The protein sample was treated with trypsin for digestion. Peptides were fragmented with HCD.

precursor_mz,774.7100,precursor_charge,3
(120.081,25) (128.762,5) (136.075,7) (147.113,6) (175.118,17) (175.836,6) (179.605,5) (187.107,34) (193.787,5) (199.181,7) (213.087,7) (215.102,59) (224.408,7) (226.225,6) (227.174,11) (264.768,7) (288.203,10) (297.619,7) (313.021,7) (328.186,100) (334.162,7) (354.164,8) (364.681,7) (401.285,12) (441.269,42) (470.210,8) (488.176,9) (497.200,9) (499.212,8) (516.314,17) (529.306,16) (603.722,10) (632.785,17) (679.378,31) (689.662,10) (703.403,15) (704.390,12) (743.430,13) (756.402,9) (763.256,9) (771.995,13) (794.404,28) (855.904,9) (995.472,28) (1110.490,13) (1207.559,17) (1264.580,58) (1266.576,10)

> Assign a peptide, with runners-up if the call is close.
DVIILGDFGQGPDSNDYDILR
Confidence in the match: confident, 99%

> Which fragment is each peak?
120.081 = imm F; 136.075 = imm Y; 175.118 = y1; 187.107 = a2; 199.181 = int. II-CO; 213.087 = int. PD; 215.102 = b2; 227.174 = int. II; 288.203 = y2; 328.186 = b3; 401.285 = y3; 441.269 = b4; 516.314 = y4; 679.378 = y5; 794.404 = y6; 995.472 = y8; 1207.559 = y10; 1264.580 = y11

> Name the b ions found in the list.
b2, b3 and b4.

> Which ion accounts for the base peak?
m/z 328.186 corresponds to b3, i.e. the first 3 residues (DVI), charge 1+.

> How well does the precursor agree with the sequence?
m/z calculated: 774.7131. Resulting error: -4.0 ppm.